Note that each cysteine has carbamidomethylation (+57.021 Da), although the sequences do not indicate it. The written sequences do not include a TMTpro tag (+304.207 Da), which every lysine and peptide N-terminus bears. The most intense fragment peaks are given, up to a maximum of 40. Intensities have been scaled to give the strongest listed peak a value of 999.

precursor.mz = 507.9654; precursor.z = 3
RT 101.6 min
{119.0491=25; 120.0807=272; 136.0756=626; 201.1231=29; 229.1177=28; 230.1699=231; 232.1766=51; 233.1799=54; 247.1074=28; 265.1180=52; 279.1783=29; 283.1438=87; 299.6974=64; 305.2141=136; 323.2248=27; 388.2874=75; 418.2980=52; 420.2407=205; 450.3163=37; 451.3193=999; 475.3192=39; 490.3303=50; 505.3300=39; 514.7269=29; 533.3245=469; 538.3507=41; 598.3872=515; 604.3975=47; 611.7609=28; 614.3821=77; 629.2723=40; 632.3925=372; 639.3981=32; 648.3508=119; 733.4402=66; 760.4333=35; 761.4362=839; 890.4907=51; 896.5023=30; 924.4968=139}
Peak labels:
451.3193 y1
598.3872 y2
299.6974 y2++
890.4907 y4
420.2407 b1
533.3245 b2
632.3925 b3
761.4362 b4
924.4968 b5
614.3821 b3-H2O
505.3300 a2
604.3975 a3
733.4402 a4
896.5023 a5
201.1231 int(VE-CO)
229.1177 int(VE)
120.0807 imm. F
136.0756 imm. Y
305.2141 intact tag
Potential peptides:
  DLVEYFK, very strong, 99%
Mods: only the fixed ones
Monoisotopic mass: 1520.8736 Da
Explained intensity: 81%
Cleavages seen: 6 of 6
Source protein: Atlastin-2 (ATL2, Q8NHH9)
Location: 351-357
Residues the ladder does not order: none

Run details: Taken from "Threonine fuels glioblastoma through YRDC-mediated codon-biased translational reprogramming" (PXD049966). The sample material stems from Homo sapiens. Sample conditions: strain: GSC456; material: glioblastoma stem cells; health: glioblastoma; fraction: 04. The sample was digested using trypsin. The spectra come from Orbitrap Fusion Lumos, and fragmentation was by HCD.